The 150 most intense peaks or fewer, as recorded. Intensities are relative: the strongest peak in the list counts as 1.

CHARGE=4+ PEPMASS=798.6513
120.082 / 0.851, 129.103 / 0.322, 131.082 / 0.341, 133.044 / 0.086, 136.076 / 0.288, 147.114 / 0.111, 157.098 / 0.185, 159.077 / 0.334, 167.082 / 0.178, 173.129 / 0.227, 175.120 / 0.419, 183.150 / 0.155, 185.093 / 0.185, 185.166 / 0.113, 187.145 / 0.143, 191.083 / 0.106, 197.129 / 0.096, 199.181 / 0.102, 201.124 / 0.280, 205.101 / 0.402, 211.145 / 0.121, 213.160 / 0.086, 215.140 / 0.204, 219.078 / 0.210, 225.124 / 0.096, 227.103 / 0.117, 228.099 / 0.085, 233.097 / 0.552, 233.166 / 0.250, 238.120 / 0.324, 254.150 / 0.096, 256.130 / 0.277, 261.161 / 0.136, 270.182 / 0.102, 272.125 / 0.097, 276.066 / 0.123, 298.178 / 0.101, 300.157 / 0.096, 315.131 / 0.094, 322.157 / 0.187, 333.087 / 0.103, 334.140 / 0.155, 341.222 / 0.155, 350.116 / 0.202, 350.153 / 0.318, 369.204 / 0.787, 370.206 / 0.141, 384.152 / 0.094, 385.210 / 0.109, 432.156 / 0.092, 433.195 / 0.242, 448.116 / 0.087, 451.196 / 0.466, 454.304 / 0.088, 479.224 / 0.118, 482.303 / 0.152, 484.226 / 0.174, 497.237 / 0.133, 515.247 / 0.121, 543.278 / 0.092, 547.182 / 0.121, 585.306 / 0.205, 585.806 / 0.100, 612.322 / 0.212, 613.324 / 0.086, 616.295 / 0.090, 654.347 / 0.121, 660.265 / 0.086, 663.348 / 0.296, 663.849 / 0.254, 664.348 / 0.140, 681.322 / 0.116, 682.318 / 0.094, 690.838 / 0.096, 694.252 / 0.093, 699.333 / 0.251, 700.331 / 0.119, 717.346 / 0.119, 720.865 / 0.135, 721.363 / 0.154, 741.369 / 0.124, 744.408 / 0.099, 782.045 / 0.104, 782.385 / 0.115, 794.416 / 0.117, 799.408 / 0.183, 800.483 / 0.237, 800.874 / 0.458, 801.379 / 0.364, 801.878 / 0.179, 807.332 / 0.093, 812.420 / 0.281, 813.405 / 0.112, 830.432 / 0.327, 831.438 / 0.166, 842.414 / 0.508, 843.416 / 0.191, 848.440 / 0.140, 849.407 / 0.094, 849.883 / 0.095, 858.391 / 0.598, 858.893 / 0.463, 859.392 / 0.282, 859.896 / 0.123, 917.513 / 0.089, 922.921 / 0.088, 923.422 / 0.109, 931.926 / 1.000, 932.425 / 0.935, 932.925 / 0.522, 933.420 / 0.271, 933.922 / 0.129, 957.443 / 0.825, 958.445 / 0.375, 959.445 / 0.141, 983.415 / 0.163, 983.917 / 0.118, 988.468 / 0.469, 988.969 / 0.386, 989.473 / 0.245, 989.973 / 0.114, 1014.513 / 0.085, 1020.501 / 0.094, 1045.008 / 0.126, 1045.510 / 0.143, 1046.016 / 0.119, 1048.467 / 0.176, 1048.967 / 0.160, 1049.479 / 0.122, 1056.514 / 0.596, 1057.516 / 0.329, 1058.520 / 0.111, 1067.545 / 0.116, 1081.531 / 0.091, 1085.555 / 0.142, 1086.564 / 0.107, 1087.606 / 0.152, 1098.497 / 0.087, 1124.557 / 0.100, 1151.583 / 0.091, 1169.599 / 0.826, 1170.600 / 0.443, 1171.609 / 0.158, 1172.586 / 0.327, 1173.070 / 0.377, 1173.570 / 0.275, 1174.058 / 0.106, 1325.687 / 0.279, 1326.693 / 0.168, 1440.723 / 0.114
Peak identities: Imm-F at 120.082, GV-CO internal at 129.103, a2 at 131.082, Imm-C(cam) at 133.044, GV internal at 157.098, b2 at 159.077, PS-H2O internal at 167.082, SL-CO internal at 173.129, y1 at 175.120, LP-CO internal at 183.150, PS internal at 185.093, VL-CO internal at 185.166, LT-CO internal at 187.145, LT-H2O internal at 197.129, SL internal at 201.124, LP internal at 211.145, VL internal at 213.160, LT internal at 215.140, b3-H2O at 228.099, LF-CO internal at 233.166, PSA-H2O internal at 238.120, PSA internal at 256.130, LF internal at 261.161, GVL internal at 270.182, DGV internal at 272.125, DC[Carbamidomethyl] internal at 276.066, LPS internal at 298.178, b4-H2O at 315.131, C[Carbamidomethyl]DG internal at 333.087, y3 at 369.204, y3 isotope at 370.206, DGVL internal at 385.210, C[Carbamidomethyl]DGV internal at 432.156, DC[Carbamidomethyl]DG internal at 448.116, y8++ at 479.224, PSALL internal at 482.303, y4 at 484.226, b6-H2O at 515.247, y10++ at 585.306, y10++ isotope at 585.806, y5 at 612.322, y5 isotope at 613.324, b7-H2O at 616.295, y12-H2O++ at 654.347, y12++ at 663.348, y12++ isotope at 663.849, y12++ 2nd isotope at 664.348, b8-H2O at 717.346, y13++ at 720.865, y13++ isotope at 721.363, y6 at 741.369, y21+++ at 782.045, y21+++ isotope at 782.385, y14++ at 800.874, y14++ isotope at 801.379, y14++ 2nd isotope at 801.878, b9-H2O at 830.432, b9-H2O isotope at 831.438, y7 at 842.414, y7 isotope at 843.416, b9 at 848.440, y15-NH3++ at 849.883, y15++ at 858.391, y15++ isotope at 858.893, y15++ 2nd isotope at 859.392, y15++ 3rd isotope at 859.896, y16-H2O++ at 922.921, y16-NH3++ at 923.422, y16++ at 931.926, y16++ isotope at 932.425, y16++ 2nd isotope at 932.925, y16++ 3rd isotope at 933.420, y8 at 957.443, y8 isotope at 958.445, y8 2nd isotope at 959.445, y17++ at 988.468, y17++ isotope at 988.969, y17++ 2nd isotope at 989.473, y17++ 3rd isotope at 989.973, b11-H2O at 1014.513, y18++ at 1045.008, y18++ isotope at 1045.510, y18++ 2nd isotope at 1046.016, y9 at 1056.514, y9 isotope at 1057.516, y9 2nd isotope at 1058.520, b12-H2O at 1085.555, b12-H2O isotope at 1086.564, y10-H2O at 1151.583, y10 at 1169.599, y10 isotope at 1170.600, y10 2nd isotope at 1171.609, y21++ at 1172.586, y12 at 1325.687, y12 isotope at 1326.693, y13 at 1440.723
Interpretation: SASSSLTTLPSALLFDC[Carbamidomethyl]DGVLVDTEKDGHR [0.99]
PTMs: carbamidomethylation on C17 | Precursor error: +9.7 ppm | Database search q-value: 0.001 | Measured neutral mass: 3190.576 Da

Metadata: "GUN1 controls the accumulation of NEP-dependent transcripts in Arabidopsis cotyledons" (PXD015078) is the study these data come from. The biological material was derived from Arabidopsis thaliana. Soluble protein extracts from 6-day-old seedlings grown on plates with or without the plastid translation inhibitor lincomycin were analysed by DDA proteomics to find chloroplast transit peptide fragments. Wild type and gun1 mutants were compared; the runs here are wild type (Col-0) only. Sample conditions: strain: Col-0; genotype: wild type; material: seedlings (cotyledons); treatment: none (no lincomycin); time: 6 days after sowing; extract: soluble protein fraction. Enzyme: trypsin. Data were collected on Q Exactive.